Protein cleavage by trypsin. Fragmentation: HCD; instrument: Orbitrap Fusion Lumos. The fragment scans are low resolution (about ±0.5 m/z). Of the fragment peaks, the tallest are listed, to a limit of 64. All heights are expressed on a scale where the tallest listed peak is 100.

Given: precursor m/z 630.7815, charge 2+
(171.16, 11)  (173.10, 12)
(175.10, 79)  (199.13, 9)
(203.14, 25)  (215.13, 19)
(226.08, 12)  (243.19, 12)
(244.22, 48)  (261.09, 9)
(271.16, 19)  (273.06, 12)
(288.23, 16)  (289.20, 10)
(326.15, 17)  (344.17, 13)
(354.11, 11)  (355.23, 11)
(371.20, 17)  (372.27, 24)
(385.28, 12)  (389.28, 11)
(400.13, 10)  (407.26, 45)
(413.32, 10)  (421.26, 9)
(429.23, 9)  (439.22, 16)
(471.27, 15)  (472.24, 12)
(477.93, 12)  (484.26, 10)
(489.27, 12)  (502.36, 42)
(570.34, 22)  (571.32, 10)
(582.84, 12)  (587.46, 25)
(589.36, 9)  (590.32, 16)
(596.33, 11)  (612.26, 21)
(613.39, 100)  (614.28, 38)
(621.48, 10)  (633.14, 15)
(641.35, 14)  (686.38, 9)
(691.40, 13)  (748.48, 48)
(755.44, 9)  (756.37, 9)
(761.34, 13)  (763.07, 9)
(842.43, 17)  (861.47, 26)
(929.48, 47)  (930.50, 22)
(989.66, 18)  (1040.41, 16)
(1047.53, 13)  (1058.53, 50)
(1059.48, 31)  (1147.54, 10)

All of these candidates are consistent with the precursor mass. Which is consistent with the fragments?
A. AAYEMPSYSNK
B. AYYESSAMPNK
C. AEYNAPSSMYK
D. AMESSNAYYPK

It's D: AMESSNAYYPK.

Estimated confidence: 0.99
Peak annotations:
a2+ 175.10
b2+ 203.14
y2+ 244.22
y3-H2O+ 389.28
y3+ 407.26
y4+ 570.34
y4+ M+1 571.32
y5+ 641.35
b7+ 691.40
y6+ 755.44
y7+ 842.43
y8+ 929.48
y8+ M+1 930.50
y9+ 1058.53
y9+ M+1 1059.48